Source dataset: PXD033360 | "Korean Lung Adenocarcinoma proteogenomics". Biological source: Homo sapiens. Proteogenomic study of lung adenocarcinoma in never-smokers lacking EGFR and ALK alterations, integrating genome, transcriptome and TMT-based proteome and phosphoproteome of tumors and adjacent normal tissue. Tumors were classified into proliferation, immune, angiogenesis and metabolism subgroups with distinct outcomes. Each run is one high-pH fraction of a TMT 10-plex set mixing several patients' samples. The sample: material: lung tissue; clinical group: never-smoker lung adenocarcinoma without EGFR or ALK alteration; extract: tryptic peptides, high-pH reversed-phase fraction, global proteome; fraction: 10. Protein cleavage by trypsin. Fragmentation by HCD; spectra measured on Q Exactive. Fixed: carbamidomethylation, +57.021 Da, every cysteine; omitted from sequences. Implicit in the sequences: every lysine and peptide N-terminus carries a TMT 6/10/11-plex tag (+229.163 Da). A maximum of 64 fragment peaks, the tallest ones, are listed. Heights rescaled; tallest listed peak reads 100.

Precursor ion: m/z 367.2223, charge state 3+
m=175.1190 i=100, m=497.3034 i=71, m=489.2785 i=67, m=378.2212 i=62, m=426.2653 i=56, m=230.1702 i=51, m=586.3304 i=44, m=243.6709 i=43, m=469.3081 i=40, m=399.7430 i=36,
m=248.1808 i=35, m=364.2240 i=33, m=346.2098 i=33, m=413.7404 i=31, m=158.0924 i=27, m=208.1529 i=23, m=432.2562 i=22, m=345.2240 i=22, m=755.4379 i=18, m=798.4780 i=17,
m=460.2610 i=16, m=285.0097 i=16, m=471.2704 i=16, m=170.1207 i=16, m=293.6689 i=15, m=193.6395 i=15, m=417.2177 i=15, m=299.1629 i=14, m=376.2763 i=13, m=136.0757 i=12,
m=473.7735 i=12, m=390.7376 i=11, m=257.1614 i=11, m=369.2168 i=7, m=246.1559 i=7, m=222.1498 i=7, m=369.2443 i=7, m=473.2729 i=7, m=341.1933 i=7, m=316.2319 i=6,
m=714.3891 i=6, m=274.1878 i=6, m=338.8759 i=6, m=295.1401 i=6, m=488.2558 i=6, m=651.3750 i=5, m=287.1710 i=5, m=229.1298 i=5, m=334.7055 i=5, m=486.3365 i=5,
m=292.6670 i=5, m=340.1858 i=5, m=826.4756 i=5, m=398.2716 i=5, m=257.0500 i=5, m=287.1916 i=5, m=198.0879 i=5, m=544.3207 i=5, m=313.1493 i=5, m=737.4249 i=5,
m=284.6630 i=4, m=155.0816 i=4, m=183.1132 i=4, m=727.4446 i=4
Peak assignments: 155.0816 (internal PG), 158.0924 (y1-NH3), 175.1190 (y1), 193.6395 (b1++), 222.1498 (b2++), 230.1702 (whole tag), 257.1614 (y2-NH3), 274.1878 (y2), 284.6630 (y6-H2O++), 293.6689 (y6++), 313.1493 (internal APGS), 334.7055 (b5++), 345.2240 (y3), 369.2168 (b6-H2O++), 378.2212 (b6++), 413.7404 (b7++), 426.2653 (b2-NH3), 432.2562 (y4), 471.2704 (y5-H2O), 486.3365 (a3), 489.2785 (y5), 497.3034 (b3-NH3), 586.3304 (y6), 651.3750 (b5-NH3), 714.3891 (y8), 727.4446 (a6), 737.4249 (b6-H2O), 755.4379 (b6), 798.4780 (a7), 826.4756 (b7)
Call: RGAPGSAVR (99%)
Elemental formula: C43[13C]4H83N16[15N]O13 | Calculated mass: 1098.6461 Da | Error: -0.9 ppm | Matched intensity: 60% | Bonds covered: 8 of 8 | Source protein: Phosphatidylinositol 4-kinase type 2-beta (PI4K2B, Q8TCG2) | Protein's organism: Homo sapiens | Observed mass: 1098.645 Da